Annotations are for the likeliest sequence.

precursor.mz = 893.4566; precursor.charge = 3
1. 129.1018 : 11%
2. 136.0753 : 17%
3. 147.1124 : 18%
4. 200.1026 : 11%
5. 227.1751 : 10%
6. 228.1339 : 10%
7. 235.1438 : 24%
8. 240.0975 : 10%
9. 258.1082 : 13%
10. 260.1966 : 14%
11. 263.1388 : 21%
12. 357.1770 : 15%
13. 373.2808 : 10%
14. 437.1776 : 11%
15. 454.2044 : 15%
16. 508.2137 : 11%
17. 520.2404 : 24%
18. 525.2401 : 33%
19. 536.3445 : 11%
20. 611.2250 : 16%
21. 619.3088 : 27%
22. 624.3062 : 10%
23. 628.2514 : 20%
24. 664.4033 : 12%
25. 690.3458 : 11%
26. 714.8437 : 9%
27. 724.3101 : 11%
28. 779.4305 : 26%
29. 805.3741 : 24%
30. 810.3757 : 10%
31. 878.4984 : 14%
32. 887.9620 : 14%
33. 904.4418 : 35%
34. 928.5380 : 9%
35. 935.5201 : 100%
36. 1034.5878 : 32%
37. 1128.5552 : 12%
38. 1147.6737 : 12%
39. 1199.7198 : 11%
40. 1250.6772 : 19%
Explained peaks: 935.5201 y8, 904.4418 b8, 525.2401 internal PAGNNA, 1034.5878 y9, 619.3088 b5, 779.4305 y6, 805.3741 b7, 235.1438 a2, 520.2404 b4, 263.1388 b2, 1250.6772 y11, 147.1124 y1, 136.0753 immonium Y, 357.1770 internal VEQ, 454.2044 internal PAGNN, 887.9620 y17^2+, 260.1966 y2, 878.4984 y7, 258.1082 internal EQ, 664.4033 y5, 1147.6737 y10, 129.1018 y1-H2O, 690.3458 b6, 536.3445 y4, 240.0975 internal EQ-H2O, 373.2808 y3, 227.1751 internal LL, 228.1339 internal QV
Possible peptides:
  YVEQVADVPAGNNACLVGVDQYLLK (0.99)
Formula: C119H188N30O38S
Error: +2.2 ppm
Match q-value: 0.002
Precursor neutral mass: 2677.348 Da

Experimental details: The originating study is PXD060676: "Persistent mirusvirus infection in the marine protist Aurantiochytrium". The study asks whether two mirusvirus-like genomic elements in the marine protist Aurantiochytrium limacinum, an episome (AurliV-1) and a chromosomal integrant (AurliV-2), are expressed and produce virions. Proteomes of cells grown in standard medium and under starvation were compared by label-free DDA and DIA LC-MS/MS to detect and quantify viral proteins. Conditions of this sample: organism: Aurantiochytrium limacinum; strain: ATCC MYA-1381. Proteins were cut into peptides with trypsin. Peptides were fragmented with HCD and the spectra were recorded on Orbitrap Fusion Lumos.